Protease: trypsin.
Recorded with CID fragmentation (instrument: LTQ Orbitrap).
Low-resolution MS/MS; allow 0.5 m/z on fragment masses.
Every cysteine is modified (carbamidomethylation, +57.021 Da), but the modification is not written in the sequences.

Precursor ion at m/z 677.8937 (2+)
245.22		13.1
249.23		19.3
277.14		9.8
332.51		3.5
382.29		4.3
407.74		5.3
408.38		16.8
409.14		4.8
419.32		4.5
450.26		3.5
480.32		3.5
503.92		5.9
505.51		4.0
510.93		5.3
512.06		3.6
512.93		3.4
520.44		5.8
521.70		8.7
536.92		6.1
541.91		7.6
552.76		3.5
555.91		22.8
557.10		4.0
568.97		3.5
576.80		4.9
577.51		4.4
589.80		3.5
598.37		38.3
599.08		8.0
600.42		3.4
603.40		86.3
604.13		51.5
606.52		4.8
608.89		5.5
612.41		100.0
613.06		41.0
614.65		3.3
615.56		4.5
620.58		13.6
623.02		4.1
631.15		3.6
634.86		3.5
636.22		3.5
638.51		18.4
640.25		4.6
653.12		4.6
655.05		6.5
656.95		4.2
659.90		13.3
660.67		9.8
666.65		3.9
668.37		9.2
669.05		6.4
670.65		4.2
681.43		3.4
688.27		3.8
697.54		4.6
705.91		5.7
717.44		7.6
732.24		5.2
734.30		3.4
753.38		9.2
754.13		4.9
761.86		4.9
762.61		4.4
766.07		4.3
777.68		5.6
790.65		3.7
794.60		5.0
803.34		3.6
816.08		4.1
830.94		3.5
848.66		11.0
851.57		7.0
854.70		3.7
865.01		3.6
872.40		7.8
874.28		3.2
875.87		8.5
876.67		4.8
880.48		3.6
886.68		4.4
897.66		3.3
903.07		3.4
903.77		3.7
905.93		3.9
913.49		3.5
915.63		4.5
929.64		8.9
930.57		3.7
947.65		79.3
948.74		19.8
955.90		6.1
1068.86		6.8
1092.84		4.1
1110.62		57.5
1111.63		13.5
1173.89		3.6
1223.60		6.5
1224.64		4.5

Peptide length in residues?
12 residues long.

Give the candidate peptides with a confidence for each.
ANTLTHPLVYLL
Confidence: 99%

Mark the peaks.
612.41: b11(2+)
947.65: b9
1110.62: b10
555.91: b10(2+)
948.74: b9+i
638.51: b6
408.38: y3
620.58: y5
1111.63: b10+i
245.22: y2
848.66: b8
929.64: b9-H2O
1068.86: y9
382.29: b4-H2O
854.70: y7

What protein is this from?
Extracellular solute-binding protein (E0H31_26925, A0A8G2MQG1, Rhizobium leguminosarum), residues 321 to 332; number of other genes with the same peptide: 1.

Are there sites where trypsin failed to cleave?
It has none.

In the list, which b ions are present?
b6, b8, b9, b10 and b11.